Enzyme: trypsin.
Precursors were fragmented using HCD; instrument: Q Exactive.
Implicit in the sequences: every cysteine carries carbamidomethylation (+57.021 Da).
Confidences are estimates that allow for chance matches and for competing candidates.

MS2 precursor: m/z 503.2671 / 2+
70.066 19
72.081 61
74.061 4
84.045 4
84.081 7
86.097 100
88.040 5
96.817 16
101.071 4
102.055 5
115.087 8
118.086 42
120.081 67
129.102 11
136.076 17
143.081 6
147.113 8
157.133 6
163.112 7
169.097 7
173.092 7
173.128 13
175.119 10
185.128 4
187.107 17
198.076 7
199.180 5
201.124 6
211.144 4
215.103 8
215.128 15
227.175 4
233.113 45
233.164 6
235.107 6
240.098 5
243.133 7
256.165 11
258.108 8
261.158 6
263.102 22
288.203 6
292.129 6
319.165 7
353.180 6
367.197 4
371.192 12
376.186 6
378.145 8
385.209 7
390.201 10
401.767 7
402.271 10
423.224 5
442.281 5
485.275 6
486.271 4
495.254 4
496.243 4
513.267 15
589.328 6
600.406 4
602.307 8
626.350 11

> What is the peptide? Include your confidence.
1. AAIEQLFDV (0.99)

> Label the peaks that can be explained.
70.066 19 unassigned
72.081 61 immonium V
74.061 4 unassigned
84.045 4 immonium E-H2O
84.081 7 unassigned
86.097 100 immonium L/I
88.040 5 immonium D
96.817 16 unassigned
101.071 4 immonium Q
102.055 5 immonium E
115.087 8 a2
118.086 42 y1
120.081 67 immonium F
129.102 11 unassigned
136.076 17 unassigned
143.081 6 b2
147.113 8 unassigned
157.133 6 internal-AI-CO
163.112 7 unassigned
169.097 7 unassigned
173.092 7 unassigned
173.128 13 unassigned
175.119 10 unassigned
185.128 4 internal-AI
187.107 17 unassigned
198.076 7 unassigned
199.180 5 unassigned
201.124 6 unassigned
211.144 4 unassigned
215.103 8 y2-H2O
215.128 15 unassigned
227.175 4 unassigned
233.113 45 y2
233.164 6 internal-LF-CO
235.107 6 internal-FD-CO
240.098 5 internal-EQ-H2O
243.133 7 internal-IE
256.165 11 b3
258.108 8 internal-EQ
261.158 6 internal-LF
263.102 22 internal-FD
288.203 6 unassigned
292.129 6 unassigned
319.165 7 unassigned
353.180 6 internal-IEQ-H2O
367.197 4 b4-H2O
371.192 12 internal-IEQ
376.186 6 internal-LFD
378.145 8 unassigned
385.209 7 b4
390.201 10 unassigned
401.767 7 unassigned
402.271 10 unassigned
423.224 5 unassigned
442.281 5 unassigned
485.275 6 unassigned
486.271 4 unassigned
495.254 4 b5-H2O
496.243 4 b5-NH3
513.267 15 b5
589.328 6 unassigned
600.406 4 unassigned
602.307 8 unassigned
626.350 11 b6